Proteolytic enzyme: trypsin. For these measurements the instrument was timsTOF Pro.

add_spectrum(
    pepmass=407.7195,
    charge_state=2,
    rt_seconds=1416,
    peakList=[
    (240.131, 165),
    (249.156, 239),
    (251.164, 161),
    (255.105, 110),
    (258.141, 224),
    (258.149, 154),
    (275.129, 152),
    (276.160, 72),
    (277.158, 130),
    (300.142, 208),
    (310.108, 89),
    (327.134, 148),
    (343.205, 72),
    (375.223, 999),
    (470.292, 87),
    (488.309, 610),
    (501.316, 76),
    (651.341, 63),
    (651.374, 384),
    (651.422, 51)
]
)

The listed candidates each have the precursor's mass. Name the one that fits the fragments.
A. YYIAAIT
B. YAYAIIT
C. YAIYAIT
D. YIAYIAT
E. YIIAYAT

YYIAAIT, candidate A.

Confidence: highly likely, 85%
Annotation: [(375.22, "y4"), (488.31, "y5"), (651.37, "y6"), (327.13, "b2"), (470.29, "y5-H2O")]